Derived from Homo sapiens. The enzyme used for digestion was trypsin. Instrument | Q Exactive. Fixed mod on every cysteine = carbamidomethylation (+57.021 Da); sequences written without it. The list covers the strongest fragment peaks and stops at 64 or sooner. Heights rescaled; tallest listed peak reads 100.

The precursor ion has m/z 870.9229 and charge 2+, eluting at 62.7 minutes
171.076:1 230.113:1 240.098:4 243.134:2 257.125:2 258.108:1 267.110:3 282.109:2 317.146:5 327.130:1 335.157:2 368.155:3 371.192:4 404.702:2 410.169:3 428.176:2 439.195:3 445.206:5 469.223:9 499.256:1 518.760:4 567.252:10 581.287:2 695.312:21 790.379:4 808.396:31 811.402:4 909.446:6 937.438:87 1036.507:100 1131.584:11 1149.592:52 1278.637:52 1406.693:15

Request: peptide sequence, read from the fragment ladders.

Taking the precursor at m/z 870.9229 with its charge of 2+, we get a neutral mass of 1739.831 Da.

From a start of one proton (1.007), the b ions read from the N-terminal end:
b2 267.110: +266.103 = maybe E + H; order not shown
b3 368.155: +101.045 = T
b4 439.195: +71.040 = A
b5 567.252: +128.057 = Q
b6 695.312: +128.060 = Q
b7 808.396: +113.084 = L/I
b8 937.438: +129.042 = E
b9 1036.507: +99.069 = V
b10 1149.592: +113.085 = L/I
b11 1278.637: +129.045 = E
b12 1406.693: +128.056 = Q
Taking water and the last b ion from MH+ leaves 316.13 = maybe C(+57.02) + R; order not shown

That gives (266.103 Da)TAQQLEVLEQ(316.13 Da); these steps do not settle the rest. L is written for L/I.

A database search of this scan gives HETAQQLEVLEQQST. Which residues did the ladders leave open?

266.103: HE, 266.102 by calculation
316.13: QST, 316.138 by calculation
Calculated mass 1739.833 Da; observed 1739.831 Da.

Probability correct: 99%
Ions assigned:
  230.113 EQ-28 internal
  240.098 EQ-18 internal
  243.134 LE internal
  257.125 QQ internal
  258.108 EQ internal
  267.110 b2
  317.146 y3-18
  335.157 y3
  368.155 b3
  371.192 QLE internal
  404.702 b7^2
  439.195 b4
  445.206 y4-18
  469.223 b8^2
  518.760 b9^2
  567.252 b5
  695.312 b6
  790.379 b7-18
  808.396 b7
  811.402 b14^2
  909.446 a8
  937.438 b8
  1036.507 b9
  1131.584 b10-18
  1149.592 b10
  1278.637 b11
  1406.693 b12